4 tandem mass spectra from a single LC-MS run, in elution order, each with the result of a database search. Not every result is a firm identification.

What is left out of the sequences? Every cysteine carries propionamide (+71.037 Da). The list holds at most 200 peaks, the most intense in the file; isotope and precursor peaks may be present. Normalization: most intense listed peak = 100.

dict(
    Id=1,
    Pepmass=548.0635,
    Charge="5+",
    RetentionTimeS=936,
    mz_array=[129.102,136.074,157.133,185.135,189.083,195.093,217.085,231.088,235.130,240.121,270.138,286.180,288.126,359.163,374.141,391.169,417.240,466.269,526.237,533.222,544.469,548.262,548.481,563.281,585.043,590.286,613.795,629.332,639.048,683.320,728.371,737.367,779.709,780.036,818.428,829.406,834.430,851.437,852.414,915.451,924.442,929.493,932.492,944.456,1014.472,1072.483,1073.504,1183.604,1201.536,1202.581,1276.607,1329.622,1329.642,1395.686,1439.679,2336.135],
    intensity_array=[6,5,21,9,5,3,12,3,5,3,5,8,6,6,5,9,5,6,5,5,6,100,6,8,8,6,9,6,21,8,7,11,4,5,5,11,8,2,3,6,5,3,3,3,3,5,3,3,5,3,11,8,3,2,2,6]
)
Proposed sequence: AITDAAM(+15.99)M(+15.99)AEELKKEQDTSSHLER
Match probability: 0.90
Fragment matches: 157.133 = a_2, 286.180 = b_3, 417.240 = y_3, 544.469 = parent-H2O^5, 728.371 = y_6, 829.406 = y_7, 944.456 = y_8, 1072.483 = y_9, 1201.536 = y_10, 1276.607 = y_22++, 1329.642 = y_11, 2336.135 = y_20

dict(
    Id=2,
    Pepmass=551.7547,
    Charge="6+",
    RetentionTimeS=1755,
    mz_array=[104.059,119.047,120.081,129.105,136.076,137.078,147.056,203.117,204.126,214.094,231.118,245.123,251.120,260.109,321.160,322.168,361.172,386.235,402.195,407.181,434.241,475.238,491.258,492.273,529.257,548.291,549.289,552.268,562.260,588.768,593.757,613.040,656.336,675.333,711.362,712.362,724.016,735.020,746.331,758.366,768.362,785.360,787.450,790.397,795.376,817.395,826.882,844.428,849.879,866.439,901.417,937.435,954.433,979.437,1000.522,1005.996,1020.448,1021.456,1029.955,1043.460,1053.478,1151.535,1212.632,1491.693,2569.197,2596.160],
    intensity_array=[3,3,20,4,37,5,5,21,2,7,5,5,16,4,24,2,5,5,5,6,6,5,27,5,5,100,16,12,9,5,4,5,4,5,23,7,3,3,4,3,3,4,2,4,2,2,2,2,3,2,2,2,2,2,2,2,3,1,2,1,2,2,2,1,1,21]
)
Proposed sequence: FMQASEDHMKNHYLDLKDM(+15.99)PFYGGLCK
Match probability: 0.70
Close rivals: FMQASEDHM(+15.99)KNHYLDLKDMPFYGGLCK 0.15
Fragment matches (first sequence): 120.081 = imm(F), 136.076 = imm(Y), 137.078 = imm(Y) 13C, 251.120 = a_2, 260.109 = int. MQ, 321.160 = y_2, 407.181 = b_3, 434.241 = y_3, 491.258 = y_4, 548.291 = y_5, 549.289 = y_5 13C, 711.362 = y_6, 712.362 = y_6 13C, 1053.478 = y_26+++

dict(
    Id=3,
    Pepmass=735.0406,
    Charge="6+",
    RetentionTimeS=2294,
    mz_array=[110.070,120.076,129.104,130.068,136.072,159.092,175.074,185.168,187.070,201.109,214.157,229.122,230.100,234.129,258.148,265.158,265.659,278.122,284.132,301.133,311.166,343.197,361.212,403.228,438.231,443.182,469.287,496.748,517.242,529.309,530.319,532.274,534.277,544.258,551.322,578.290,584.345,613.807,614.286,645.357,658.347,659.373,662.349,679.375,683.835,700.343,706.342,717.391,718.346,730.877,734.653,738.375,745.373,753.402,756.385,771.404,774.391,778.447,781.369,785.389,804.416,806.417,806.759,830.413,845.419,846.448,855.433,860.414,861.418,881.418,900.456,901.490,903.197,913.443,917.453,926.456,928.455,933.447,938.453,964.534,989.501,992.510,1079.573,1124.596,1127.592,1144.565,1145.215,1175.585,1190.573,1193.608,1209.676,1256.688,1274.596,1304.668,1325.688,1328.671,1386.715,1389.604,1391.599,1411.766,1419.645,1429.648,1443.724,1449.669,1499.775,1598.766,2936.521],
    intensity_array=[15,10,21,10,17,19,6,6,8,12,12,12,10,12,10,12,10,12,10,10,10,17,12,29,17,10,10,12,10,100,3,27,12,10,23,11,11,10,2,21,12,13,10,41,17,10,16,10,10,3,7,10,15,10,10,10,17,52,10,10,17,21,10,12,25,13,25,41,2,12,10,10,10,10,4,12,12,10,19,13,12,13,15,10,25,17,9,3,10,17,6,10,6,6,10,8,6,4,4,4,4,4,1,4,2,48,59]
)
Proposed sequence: AEAHFSLVHYAGTVDYNIGGWLDKNKDPLNDSVVQLYQK
Match probability: 0.90
Fragment matches: 110.070 = imm(H), 129.104 = y_1-H2O, 159.092 = imm(W), 258.148 = y_2-NH3, 438.231 = y_3, 496.748 = b_9++, 551.322 = y_4, 578.290 = b_10++, 613.807 = b_11++, 662.349 = y_5-NH3, 679.375 = y_5, 683.835 = b_13-H2O++, 778.447 = y_6, 806.417 = y_21+++, 806.759 = y_21+++ 13C, 855.433 = b_8, 881.418 = b_16++, 938.453 = b_17++, 964.534 = y_8, 992.510 = b_9, 1079.573 = y_9, 1175.585 = y_10-H2O, 1193.608 = y_10, 1256.688 = y_22-H2O++, 1386.715 = y_12-NH3, 1598.766 = b_15

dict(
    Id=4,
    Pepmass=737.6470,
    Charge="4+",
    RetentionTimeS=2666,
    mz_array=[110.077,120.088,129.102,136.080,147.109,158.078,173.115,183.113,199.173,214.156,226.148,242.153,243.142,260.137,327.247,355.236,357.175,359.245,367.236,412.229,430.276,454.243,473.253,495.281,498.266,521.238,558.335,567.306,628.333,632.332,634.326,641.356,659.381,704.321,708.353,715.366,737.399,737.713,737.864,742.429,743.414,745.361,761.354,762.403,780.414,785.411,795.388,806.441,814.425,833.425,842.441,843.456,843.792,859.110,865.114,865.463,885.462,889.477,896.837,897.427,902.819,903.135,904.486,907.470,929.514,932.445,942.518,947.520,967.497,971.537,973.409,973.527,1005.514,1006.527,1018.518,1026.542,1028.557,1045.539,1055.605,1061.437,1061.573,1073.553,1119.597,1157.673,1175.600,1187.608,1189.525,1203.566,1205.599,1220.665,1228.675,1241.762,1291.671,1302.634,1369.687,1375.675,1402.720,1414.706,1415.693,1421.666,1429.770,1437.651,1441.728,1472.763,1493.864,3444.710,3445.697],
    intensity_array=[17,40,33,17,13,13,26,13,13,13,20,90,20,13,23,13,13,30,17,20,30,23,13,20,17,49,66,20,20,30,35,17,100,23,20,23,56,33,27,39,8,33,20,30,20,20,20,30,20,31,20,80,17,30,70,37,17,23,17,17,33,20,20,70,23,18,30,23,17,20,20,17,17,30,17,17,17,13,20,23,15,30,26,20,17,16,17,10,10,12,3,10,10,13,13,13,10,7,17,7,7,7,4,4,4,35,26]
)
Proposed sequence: AGLLGTLEEMRDEKLATLVTM(+15.99)TQALAR
Match probability: 0.90
Fragment matches: 214.156 = a_3, 242.153 = b_3, 355.236 = b_4, 359.245 = y_3, 430.276 = y_4, 454.243 = y_8++, 558.335 = y_5, 659.381 = y_6, 708.353 = b_13++, 742.429 = y_7-CH4SO, 865.114 = y_23+++, 889.477 = y_8-H2O, 902.819 = y_24+++, 907.470 = y_8, 971.537 = b_18++, 1006.527 = y_9, 1119.597 = y_10, 1220.665 = y_11, 1415.693 = b_13, 1429.770 = y_26-H2O++

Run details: Organism of origin: Dicentrarchus labrax. The study tests how high pressure processing (600 MPa, 25 °C, 5 min) affects the quality and shelf life of European sea bass fillets stored at 2 °C, compared with unprocessed control fillets. Label-free SWATH-MS proteomics was run on pooled myofibrillar and sarcoplasmic protein extracts from control and processed fillets after short-term and long-term storage. Myofibrillar (Tris/DTT/SDS) or sarcoplasmic (Tris) muscle extracts, acrylamide alkylation, short-GeLC in-gel trypsin digestion, C18 cleanup; nanoLC ChromXP C18 45 min gradient, TripleTOF 5600, IDA library of pooled mixture then SWATH per pool. Sample details: run type: pooled QC. Protein digestion was performed with trypsin. Note that the instrument was TripleTOF 5600.